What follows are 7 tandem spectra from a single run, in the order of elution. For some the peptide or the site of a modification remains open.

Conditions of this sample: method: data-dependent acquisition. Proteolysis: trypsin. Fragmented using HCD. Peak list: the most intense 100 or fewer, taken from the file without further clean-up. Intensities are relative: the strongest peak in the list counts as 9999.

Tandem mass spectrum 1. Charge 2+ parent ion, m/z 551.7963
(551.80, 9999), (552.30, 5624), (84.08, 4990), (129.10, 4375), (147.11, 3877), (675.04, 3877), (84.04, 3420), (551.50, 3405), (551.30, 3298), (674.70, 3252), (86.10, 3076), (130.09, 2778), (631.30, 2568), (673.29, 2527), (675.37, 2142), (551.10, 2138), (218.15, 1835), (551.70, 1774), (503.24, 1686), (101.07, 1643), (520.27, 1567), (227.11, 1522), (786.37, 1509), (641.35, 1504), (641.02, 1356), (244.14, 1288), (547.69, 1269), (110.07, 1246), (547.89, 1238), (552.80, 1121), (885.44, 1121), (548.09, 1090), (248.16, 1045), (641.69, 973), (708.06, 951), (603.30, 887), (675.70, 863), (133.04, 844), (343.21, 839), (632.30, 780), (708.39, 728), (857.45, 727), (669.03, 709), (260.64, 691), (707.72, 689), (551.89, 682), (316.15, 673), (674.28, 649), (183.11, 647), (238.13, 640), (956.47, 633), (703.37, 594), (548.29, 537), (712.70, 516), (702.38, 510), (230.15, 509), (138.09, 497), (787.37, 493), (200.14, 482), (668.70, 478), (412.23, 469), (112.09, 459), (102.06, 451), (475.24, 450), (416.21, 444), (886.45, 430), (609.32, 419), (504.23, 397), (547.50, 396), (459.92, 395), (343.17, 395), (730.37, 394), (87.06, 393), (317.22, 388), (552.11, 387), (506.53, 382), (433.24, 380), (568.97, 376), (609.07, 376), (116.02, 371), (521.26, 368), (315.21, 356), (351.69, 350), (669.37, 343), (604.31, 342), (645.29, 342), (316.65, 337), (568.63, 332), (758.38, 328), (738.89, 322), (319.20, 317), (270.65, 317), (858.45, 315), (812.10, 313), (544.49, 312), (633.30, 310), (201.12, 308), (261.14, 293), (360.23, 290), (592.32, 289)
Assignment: TRDNE[+57.0215]IVAK, less likely, 20%; alternatively TRD[+57.0215]NEIVAK, less likely, 20%; alternatively [+57.0215]-TRDNEIVAK, less likely, 10%; alternatively anything else, about even, 50%
These differ only in where the modification sits.
Precursor neutral mass: 1101.578 Da
Peak labels under the best match:
Imm-K-NH3	84.08
Imm-L/I	86.10
Imm-N	87.06
Imm-R-NH3	112.09
y1-H2O	129.10
y1-NH3	130.09
y1	147.11
y2-H2O	200.14
y2-NH3	201.12
y2	218.15
y3	317.22
prec^2+	551.80
prec^2+ 13C	552.30
prec^2+ 13C2	552.80
a5	645.29
b5	673.29
a6	758.38
b6	786.37
b6 13C	787.37
a7	857.45
a7 13C	858.45
b7	885.44
b7 13C	886.45
b8	956.47

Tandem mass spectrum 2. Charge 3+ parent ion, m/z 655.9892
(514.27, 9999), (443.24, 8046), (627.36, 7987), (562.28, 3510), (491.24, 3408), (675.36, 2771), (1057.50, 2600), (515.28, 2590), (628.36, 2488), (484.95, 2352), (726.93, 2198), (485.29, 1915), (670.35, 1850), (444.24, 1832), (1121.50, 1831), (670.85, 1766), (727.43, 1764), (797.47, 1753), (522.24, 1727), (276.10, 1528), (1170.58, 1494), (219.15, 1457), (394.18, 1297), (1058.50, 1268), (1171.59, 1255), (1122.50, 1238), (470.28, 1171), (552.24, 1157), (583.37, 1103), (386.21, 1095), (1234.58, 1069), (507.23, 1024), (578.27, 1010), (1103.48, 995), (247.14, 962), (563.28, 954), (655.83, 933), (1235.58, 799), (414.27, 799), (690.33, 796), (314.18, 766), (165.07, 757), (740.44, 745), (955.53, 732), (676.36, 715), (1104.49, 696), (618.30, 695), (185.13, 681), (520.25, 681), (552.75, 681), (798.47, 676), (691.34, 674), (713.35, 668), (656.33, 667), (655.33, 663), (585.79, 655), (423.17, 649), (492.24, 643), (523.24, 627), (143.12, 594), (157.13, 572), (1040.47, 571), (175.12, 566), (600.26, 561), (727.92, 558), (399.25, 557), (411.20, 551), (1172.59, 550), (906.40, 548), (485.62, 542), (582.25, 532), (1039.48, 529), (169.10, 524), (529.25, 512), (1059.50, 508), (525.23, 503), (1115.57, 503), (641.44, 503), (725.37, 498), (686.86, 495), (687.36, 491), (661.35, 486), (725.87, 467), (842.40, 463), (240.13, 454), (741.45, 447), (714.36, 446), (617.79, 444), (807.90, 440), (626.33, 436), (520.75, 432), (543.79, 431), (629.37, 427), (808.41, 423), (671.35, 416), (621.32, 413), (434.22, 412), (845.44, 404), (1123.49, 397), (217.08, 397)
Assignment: unidentified
Precursor neutral mass: 1964.946 Da

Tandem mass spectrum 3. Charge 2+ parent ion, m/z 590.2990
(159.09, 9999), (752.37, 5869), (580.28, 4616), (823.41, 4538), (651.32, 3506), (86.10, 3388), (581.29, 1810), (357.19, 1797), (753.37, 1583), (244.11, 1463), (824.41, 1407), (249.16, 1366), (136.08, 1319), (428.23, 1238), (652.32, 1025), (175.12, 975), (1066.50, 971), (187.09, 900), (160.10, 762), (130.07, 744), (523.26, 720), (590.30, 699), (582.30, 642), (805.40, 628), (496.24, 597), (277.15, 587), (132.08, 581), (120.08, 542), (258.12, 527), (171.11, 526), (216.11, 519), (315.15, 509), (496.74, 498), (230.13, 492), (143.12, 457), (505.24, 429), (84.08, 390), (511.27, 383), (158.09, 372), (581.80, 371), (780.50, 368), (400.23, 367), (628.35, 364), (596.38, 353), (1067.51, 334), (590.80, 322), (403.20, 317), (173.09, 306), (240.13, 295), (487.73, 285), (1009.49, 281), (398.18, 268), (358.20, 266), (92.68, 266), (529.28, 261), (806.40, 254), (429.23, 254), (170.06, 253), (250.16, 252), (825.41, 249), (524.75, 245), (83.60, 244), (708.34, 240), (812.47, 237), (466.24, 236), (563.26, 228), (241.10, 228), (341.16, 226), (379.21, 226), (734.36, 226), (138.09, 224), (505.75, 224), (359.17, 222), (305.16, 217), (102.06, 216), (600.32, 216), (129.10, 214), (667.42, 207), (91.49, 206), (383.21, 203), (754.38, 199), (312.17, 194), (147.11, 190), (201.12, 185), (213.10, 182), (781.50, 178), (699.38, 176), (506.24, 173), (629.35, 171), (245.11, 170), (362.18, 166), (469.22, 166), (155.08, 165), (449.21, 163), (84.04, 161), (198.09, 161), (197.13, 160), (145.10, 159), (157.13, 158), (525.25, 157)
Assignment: LGWATAGGSGFR, almost certain, 99%
Mods: none
Formula: C53H78N16O15
Precursor neutral mass: 1178.583 Da
Peak labels:
Imm-L/I	86.10
Imm-F	120.08
a2	143.12
int AT-CO	145.10
int AT-H2O	155.08
y1-NH3	158.09
Imm-W	159.09
Imm-W 13C	160.10
b2	171.11
int AT	173.09
y1	175.12
int GW-CO	216.11
int WA-CO	230.13
int GW	244.11
int GW 13C	245.11
int WA	258.12
y2-NH3	305.16
int GWA	315.15
b3	357.19
b3 13C	358.20
y3-NH3	362.18
y3	379.21
a4	400.23
y9-H2O^2+	403.20
b4	428.23
b4 13C	429.23
y4-NH3	449.21
y4	466.24
y10-H2O^2+	496.24
y10-NH3^2+	496.74
y10^2+	505.24
y10^2+ 13C	505.75
y5-NH3	506.24
b5-H2O	511.27
y5	523.26
y11-H2O^2+	524.75
y11-H2O^2+ 13C	525.25
b5	529.28
y6-NH3	563.26
y6	580.28
y6 13C	581.29
b6-H2O	582.30
prec^2+	590.30
prec^2+ 13C	590.80
b6	600.32
y7	651.32
y7 13C	652.32
y8-H2O	734.36
y8	752.37
y8 13C	753.37
y8 13C2	754.38
y9-H2O	805.40
y9-H2O 13C	806.40
y9	823.41
y9 13C	824.41
y9 13C2	825.41
y10	1009.49
y11	1066.50
y11 13C	1067.51

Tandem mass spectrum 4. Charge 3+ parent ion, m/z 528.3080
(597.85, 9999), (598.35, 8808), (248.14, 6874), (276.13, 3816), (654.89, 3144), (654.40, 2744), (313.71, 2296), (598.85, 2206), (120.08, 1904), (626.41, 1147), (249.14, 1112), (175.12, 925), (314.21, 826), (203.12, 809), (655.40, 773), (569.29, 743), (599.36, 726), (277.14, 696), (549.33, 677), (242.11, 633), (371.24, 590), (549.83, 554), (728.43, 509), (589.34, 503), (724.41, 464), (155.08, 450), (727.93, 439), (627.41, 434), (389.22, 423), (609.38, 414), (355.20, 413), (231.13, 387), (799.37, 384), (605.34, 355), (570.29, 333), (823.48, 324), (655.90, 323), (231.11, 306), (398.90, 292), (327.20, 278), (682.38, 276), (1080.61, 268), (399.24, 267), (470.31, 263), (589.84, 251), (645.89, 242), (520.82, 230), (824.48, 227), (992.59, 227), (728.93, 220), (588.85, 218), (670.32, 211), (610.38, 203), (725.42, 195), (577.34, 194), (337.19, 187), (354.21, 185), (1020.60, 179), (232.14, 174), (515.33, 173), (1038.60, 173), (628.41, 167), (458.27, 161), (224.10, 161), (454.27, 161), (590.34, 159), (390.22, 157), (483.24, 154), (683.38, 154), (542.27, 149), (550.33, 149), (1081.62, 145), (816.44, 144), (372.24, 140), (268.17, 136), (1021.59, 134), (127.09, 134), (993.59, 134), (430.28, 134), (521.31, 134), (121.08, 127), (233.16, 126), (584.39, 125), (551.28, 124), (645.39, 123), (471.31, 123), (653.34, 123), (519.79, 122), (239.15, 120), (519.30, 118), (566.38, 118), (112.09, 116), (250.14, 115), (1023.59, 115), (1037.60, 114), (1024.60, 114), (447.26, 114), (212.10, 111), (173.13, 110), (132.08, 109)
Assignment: [+57.0215]-AFLPGSLVDVRPVR, highly likely, 85%; alternatively anything else, less likely, 15%
Mods: carbamidomethylation on the N-terminus
Formula: C72H119N21O19
Precursor neutral mass: 1581.902 Da
Peak labels:
Imm-R-NH3	112.09
Imm-F	120.08
Imm-F 13C	121.08
int PG-CO	127.09
int PG	155.08
y1	175.12
int PGS-H2O	224.10
int PGS	242.11
a2	248.14
a2 13C	249.14
a2 13C2	250.14
int LPG	268.17
b2	276.13
b2 13C	277.14
y5^2+	313.71
y5^2+ 13C	314.21
y3-NH3	354.21
int LPGS	355.20
y3	371.24
y3 13C	372.24
b3	389.22
b3 13C	390.22
y11^3+	398.90
y11^3+ 13C	399.24
int PGSLV	454.27
y9^2+	520.82
y9^2+ 13C	521.31
y10^2+	549.33
y10^2+ 13C	549.83
y10^2+ 13C2	550.33
int PGSLVD	569.29
int PGSLVD 13C	570.29
y11-NH3^2+	589.34
y11^2+	597.85
y11^2+ 13C	598.35
y11^2+ 13C2	598.85
y11^2+ 13C3	599.36
y5-NH3	609.38
y5-NH3 13C	610.38
y5	626.41
y5 13C	627.41
y5 13C2	628.41
y12-H2O^2+	645.39
y12^2+	654.40
y12^2+ 13C	654.89
y12^2+ 13C2	655.40
y12^2+ 13C3	655.90
y6-NH3	724.41
y6-NH3 13C	725.42
y13^2+	727.93
y13^2+ 13C	728.43
y13^2+ 13C2	728.93
y7-NH3	823.48
y9-NH3	1023.59
y9-NH3 13C	1024.60
y10-NH3	1080.61
y10-NH3 13C	1081.62

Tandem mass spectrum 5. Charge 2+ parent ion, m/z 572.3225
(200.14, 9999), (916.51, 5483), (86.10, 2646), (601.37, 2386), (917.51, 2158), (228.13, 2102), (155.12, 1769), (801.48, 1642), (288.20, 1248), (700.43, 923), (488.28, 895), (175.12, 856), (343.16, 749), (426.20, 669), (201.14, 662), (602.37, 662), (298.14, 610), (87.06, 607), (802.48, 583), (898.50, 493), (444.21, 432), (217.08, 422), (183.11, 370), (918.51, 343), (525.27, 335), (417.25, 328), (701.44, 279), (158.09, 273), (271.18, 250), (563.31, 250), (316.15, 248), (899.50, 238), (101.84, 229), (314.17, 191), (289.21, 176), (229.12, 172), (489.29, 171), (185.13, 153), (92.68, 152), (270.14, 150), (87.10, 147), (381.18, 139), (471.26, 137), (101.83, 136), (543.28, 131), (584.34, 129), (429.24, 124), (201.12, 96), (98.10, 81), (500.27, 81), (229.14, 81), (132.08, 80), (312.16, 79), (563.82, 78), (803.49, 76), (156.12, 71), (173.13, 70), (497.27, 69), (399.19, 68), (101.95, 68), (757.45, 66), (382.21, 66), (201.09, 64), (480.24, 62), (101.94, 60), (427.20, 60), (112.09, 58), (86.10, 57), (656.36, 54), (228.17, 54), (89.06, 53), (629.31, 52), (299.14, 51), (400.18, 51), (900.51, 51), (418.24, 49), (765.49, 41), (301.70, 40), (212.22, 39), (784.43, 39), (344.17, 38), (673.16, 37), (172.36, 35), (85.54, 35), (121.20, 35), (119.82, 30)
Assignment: [+57.0215]-GIDTVLAELR, more likely than not, 70%; alternatively anything else, less likely, 30%
Precursor neutral mass: 1142.630 Da
Peak labels:
Imm-L/I	86.10
a1	87.06
Imm-L/I 13C	87.10
Imm-R-NH3	112.09
y1-NH3	158.09
int TV-CO	173.13
y1	175.12
int TV-H2O	183.11
int LA	185.13
a2	200.14
int AE	201.09
int TV	201.12
a2 13C	201.14
int DT	217.08
b2	228.13
int ID	229.12
b2 13C	229.14
y2-NH3	271.18
y2	288.20
y2 13C	289.21
int DTV-H2O	298.14
int DTV-H2O 13C	299.14
int LAE	314.17
int DTV	316.15
b3	343.16
b3 13C	344.17
y3	417.25
b4-H2O	426.20
b4-H2O 13C	427.20
int IDTV	429.24
b4	444.21
y4-NH3	471.26
y4	488.28
y4 13C	489.29
b5-H2O	525.27
b5	543.28
prec-H2O^2+	563.31
prec-H2O^2+ 13C	563.82
y5-NH3	584.34
y5	601.37
y5 13C	602.37
b6	656.36
y6	700.43
y6 13C	701.44
y7	801.48
y7 13C	802.48
y7 13C2	803.49
y8-H2O	898.50
y8-H2O 13C	899.50
y8-H2O 13C2	900.51
y8	916.51
y8 13C	917.51
y8 13C2	918.51

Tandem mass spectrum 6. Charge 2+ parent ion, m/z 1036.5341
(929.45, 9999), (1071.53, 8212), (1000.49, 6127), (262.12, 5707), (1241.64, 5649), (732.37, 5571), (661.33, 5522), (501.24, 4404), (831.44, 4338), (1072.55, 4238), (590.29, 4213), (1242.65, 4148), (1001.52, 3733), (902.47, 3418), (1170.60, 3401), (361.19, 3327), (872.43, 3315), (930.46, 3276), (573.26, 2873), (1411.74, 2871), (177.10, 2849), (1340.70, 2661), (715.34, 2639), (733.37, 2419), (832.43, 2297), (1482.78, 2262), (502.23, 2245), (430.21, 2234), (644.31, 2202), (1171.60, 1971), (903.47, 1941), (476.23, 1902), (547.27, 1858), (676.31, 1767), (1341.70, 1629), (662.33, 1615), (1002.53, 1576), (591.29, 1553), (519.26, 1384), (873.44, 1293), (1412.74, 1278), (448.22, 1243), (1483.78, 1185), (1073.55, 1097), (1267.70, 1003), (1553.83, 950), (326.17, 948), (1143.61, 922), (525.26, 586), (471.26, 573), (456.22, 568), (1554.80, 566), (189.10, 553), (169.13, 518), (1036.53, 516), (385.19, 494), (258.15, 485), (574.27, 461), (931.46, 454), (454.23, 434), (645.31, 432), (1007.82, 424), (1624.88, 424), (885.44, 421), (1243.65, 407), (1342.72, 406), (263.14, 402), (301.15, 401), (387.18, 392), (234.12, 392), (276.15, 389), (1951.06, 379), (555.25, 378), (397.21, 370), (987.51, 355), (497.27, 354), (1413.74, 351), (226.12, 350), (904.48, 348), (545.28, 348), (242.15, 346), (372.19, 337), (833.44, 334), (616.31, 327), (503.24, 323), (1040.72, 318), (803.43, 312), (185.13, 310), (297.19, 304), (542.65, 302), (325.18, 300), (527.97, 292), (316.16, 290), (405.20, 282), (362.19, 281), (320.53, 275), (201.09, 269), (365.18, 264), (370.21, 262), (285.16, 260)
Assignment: [+57.0215]-FGVSAAAAVAVAAGPVEAAEEK, more likely than not, 70%; alternatively anything else, less likely, 30%
Precursor neutral mass: 2071.054 Da
Peak labels:
a1	177.10
int EA	201.09
int AGP	226.12
a2	234.12
int AAV	242.15
y2-H2O	258.15
b2	262.12
y2	276.15
int AAAA	285.16
int SAAA	301.15
int PVE	326.17
b3	361.19
b3 13C	362.19
y3-H2O	387.18
int PVEA	397.21
y3	405.20
b4-H2O	430.21
b4	448.22
y4	476.23
b5-H2O	501.24
b5	519.26
y5	547.27
b6	590.29
b6 13C	591.29
b7	661.33
b7 13C	662.33
y6	676.31
b8	732.37
b8 13C	733.37
b9	831.44
b9 13C	832.43
b9 13C2	833.44
y8	872.43
y8 13C	873.44
b10	902.47
b10 13C	903.47
b10 13C2	904.48
y9	929.45
y9 13C	930.46
y9 13C2	931.46
y10	1000.49
y11	1071.53
b13	1143.61
y12	1170.60
y12 13C	1171.60
y13	1241.64
y13 13C	1242.65
y13 13C2	1243.65
y14	1340.70
y14 13C	1341.70
y15	1411.74
y15 13C	1412.74
y15 13C2	1413.74
y16	1482.78
y16 13C	1483.78
y17	1553.83

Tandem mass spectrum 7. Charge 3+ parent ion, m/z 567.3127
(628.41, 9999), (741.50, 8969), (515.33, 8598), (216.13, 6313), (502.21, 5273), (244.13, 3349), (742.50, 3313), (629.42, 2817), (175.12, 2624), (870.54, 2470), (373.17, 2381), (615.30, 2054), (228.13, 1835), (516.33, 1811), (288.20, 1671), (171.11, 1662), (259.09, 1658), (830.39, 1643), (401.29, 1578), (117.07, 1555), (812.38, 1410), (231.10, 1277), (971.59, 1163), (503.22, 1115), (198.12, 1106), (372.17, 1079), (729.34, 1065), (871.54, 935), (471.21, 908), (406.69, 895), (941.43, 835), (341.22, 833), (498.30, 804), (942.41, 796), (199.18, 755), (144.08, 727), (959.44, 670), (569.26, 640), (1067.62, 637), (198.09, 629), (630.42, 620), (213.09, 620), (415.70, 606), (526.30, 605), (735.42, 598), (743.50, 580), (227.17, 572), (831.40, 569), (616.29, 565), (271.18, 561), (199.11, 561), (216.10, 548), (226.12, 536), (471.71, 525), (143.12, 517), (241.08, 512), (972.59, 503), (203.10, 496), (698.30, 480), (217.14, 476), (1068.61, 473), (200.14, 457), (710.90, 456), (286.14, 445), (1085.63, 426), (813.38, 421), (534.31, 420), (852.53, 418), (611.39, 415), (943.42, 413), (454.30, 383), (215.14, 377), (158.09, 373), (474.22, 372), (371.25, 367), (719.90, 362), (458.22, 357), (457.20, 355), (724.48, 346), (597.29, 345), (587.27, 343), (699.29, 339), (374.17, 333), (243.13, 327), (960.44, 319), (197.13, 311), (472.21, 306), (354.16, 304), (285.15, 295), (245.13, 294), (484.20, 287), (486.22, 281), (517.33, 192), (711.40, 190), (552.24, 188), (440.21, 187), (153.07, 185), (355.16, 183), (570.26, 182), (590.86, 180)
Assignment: [+57.0215]-SVEELNTELLNLLR, more likely than not, 75%; alternatively anything else, less likely, 25%
Precursor neutral mass: 1698.916 Da
Peak labels:
a1	117.07
y1-NH3	158.09
y1	175.12
int NT-H2O	198.09
int LL-CO	199.18
int LN-CO	200.14
int TE-CO	203.10
int TE-H2O	213.09
int EL-CO	215.14
int NT	216.10
a2	216.13
a2 13C	217.14
b2-H2O	226.12
int LL	227.17
int LN	228.13
int TE	231.10
int EE-H2O	241.08
int EL	243.13
b2	244.13
b2 13C	245.13
int EE	259.09
y2-NH3	271.18
y2	288.20
int LLN	341.22
int EEL-H2O	354.16
b3-H2O	355.16
y6^2+	371.25
int EEL	372.17
b3	373.17
b3 13C	374.17
y3	401.29
int LLNL	454.30
int ELNT	458.22
a4	474.22
b4-H2O	484.20
int EELN	486.22
y4-NH3	498.30
b4	502.21
b4 13C	503.22
y4	515.33
y4 13C	516.33
y4 13C2	517.33
y9-H2O^2+	534.31
y10-H2O^2+	590.86
b5-H2O	597.29
y5-NH3	611.39
b5	615.30
y5	628.41
y5 13C	629.42
y5 13C2	630.42
y12-H2O^2+	719.90
y6-NH3	724.48
b6	729.34
y6	741.50
y6 13C	742.50
y6 13C2	743.50
b7-H2O	812.38
b7-H2O 13C	813.38
b7	830.39
b7 13C	831.40
y7-H2O	852.53
y7	870.54
y7 13C	871.54
b8-H2O	941.43
b8	959.44
b8 13C	960.44
y8	971.59
y8 13C	972.59
y9-H2O	1067.62
y9	1085.63